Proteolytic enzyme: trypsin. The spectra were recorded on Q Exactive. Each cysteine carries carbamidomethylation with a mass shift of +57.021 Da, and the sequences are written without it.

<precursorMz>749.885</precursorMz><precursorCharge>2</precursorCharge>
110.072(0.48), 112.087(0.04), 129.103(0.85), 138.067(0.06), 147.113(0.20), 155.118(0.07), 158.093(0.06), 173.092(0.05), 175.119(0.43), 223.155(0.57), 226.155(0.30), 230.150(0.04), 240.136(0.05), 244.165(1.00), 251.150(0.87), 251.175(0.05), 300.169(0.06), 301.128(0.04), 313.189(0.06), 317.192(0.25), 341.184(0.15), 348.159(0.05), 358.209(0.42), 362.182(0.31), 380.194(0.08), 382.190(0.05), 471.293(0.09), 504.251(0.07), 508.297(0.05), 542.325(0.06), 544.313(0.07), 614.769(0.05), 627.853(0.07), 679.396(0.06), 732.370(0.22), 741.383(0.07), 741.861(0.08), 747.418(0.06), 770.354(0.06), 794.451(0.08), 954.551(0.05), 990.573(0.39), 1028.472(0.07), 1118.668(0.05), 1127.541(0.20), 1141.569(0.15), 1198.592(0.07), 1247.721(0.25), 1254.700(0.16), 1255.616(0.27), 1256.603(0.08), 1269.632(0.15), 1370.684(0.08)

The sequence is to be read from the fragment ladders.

The neutral mass of the precursor (m/z 749.885, 2+) is 1497.755 Da.

y series, reading in from the C-terminus, initial value water plus a proton (19.018):
y1 147.113: +128.095 = K
y2 244.165: +97.052 = P
y3 358.209: +114.044 = N
y4 471.293: +113.084 = L/I
y5 542.325: +71.032 = A
y6 679.396: +137.071 = H
y(n) 1127.541: +448.145 = a gap, not read here
y(n) 1198.592: +71.051 = A
y(n) 1269.632: +71.040 = A
y(n) 1370.684: +101.052 = T
The whole peptide (MH+) lies 128.08 above the last y ion, matching K

Series: b; read from: N-terminus; start: a proton (1.007):
b2 230.150: +229.143 = a gap that fits K + T (order open)
b(n) 1028.472: +798.322 = a gap, not read here
b(n) 1141.569: +113.097 = L/I
b(n) 1255.616: +114.047 = N
Subtract the last b ion from the whole peptide (MH+, less water): 225.14 = a gap that fits K + P (order open)

Partial sequence: KTAA(448.145 Da)HALNPK. Read L as L or I.

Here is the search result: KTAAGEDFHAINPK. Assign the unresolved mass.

GEDF accounts for the 448.145 gap (calc. 448.159).
Peptide mass: 1497.758 Da (calculated).

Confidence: firm
What each peak is:
147.113  y1
244.165  y2
358.209  y3
471.293  y4
542.325  y5
679.396  y6
1127.541  y10
1198.592  y11
1269.632  y12
1370.684  y13
230.150  b2
1028.472  b10
1141.569  b11
1255.616  b12
129.103  y1-H2O
226.155  y2-H2O
341.184  y3-NH3
741.383  prec-NH3^2+
110.072  immonium H
Probably co-isolated: HLEKPVHISVNPK [z=2] - b2 251.150, b3 380.194, y5 544.313, y7 794.451, b8 954.551, y9 990.573, y10 1118.668, b11 1254.700